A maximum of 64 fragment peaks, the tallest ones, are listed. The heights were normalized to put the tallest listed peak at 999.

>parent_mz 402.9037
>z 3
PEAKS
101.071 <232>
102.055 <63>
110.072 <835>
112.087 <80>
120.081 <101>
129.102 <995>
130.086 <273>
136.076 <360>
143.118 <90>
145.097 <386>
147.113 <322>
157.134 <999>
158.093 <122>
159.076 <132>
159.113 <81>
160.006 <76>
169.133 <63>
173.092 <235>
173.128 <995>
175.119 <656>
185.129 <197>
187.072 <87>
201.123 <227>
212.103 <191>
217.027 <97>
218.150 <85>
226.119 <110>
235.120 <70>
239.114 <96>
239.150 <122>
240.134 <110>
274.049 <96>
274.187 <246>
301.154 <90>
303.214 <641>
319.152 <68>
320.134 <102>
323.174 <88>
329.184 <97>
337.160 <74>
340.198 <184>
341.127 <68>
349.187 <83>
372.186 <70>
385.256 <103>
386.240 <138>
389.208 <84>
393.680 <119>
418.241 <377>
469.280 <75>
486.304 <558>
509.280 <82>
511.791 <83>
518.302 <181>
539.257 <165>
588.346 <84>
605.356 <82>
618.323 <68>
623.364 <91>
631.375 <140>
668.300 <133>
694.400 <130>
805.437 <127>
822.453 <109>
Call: ALSIQAHPNKK (confidence 99%)
Mods: none
Mass error: +1.0 ppm
Protein match: Mannose-6-phosphate isomerase (103E1.170, Q870Y1)
Position in protein: 105-115
Protein's organism: Neurospora crassa
Neutral mass: 1205.689 Da
Residues the ladder does not order: A1-L2, S3-I4, P8-K10
Annotated peaks: 147.113 y1 | 486.304 y4 | 623.364 y5 | 694.400 y6 | 822.453 y7 | 511.791 y9(2+) | 185.129 b2 | 129.102 y1-H2O | 130.086 y1-NH3 | 469.280 y4-NH3 | 805.437 y7-NH3 | 157.134 a2 | 329.184 internal SIQ | 337.160 internal QAH | 340.198 internal PNK | 101.071 Imm-Q | 110.072 Imm-H

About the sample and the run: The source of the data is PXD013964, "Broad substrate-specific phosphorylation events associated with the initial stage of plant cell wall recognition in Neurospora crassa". The sample comes from Neurospora crassa. Experimental condition: strain: FGSC 2489; genotype: wild type; medium: Vogel's salts, pre-grown on 2% sucrose; treatment: glucomannodextrins; dose: 2 mM; time: 2 minute. Protein cleavage by trypsin. For these measurements the instrument was Q Exactive.